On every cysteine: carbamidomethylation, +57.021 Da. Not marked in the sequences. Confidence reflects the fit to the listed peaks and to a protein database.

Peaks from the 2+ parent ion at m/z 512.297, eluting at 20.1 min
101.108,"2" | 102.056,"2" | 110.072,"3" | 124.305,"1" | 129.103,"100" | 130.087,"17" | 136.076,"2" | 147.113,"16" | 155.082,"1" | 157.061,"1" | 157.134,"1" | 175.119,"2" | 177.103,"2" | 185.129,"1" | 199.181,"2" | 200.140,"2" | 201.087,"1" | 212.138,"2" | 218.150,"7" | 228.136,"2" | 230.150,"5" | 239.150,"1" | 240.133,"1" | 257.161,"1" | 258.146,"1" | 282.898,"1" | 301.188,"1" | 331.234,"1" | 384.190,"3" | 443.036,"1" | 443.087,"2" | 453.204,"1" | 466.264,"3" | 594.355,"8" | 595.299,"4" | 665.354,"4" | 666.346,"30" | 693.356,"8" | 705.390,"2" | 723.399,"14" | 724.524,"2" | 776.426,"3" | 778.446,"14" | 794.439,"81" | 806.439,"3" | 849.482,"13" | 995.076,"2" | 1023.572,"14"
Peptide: TKAEAVALAK and a sodium ion in place of a proton (+21.982 Da), position not fixed by the fragments (0.90)
Peaks accounted for:
101.108: imm(K)
129.103: y1-18
130.087: y1-17
147.113: y1
157.134: int(AL-28)
185.129: int(AL)
200.140: y2-18
212.138: b2-18
218.150: y2
230.150: b2
301.188: b3
331.234: y3
693.356: b7
705.390: y7-18
723.399: y7
776.426: y8-18
778.446: a8
794.439: y8
806.439: b8

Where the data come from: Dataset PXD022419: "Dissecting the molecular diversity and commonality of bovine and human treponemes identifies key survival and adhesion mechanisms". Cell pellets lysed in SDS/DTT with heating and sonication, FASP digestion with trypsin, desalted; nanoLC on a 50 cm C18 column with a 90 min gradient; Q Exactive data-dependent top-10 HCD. Recorded for this sample: material: cell pellet. Enzyme: trypsin. For these measurements the instrument was Q Exactive.